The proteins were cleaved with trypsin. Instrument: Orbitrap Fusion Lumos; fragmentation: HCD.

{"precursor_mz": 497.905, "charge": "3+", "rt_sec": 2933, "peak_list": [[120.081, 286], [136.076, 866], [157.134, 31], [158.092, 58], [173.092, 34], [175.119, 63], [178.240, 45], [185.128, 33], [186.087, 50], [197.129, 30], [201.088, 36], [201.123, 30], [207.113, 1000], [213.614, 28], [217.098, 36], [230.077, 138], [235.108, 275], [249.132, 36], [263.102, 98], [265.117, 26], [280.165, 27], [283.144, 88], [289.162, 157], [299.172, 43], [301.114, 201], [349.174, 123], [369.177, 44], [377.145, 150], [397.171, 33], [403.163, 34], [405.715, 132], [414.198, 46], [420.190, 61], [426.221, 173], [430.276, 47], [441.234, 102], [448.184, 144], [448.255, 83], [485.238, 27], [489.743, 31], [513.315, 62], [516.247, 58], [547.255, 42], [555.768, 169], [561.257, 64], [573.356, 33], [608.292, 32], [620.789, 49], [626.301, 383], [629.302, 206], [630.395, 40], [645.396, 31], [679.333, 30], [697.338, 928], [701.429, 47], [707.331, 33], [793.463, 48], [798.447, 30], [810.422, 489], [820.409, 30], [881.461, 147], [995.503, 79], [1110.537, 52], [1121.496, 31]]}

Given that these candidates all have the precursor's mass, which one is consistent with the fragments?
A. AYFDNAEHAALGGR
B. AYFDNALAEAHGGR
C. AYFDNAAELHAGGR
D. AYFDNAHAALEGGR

Answer: B
Matched b and y ions stand at 11 for A, 17 for B, 12 for C and 11 for D.

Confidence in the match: near certain, 99%
Peak labels:
120.081: Imm-F
136.076: Imm-Y
157.134: internal-AL-CO
158.092: y1-NH3
173.092: internal-AE-CO
175.119: y1
185.128: internal-AL
186.087: internal-NA
201.088: internal-AE
207.113: a2
213.614: y4++
217.098: b2-H2O
230.077: internal-DN
235.108: b2
249.132: y5++
263.102: internal-FD
289.162: y3
299.172: internal-NAL
301.114: internal-DNA
349.174: y7++
377.145: internal-FDN
405.715: y8++
414.198: internal-DNAL
426.221: y4
441.234: y9++
448.184: internal-FDNA
489.743: y10-NH3++
547.255: y11-NH3++
555.768: y11++
608.292: y6-H2O
620.789: y12-NH3++
626.301: y6
629.302: y12++
679.333: y7-H2O
697.338: y7
810.422: y8
881.461: y9
995.503: y10
1110.537: y11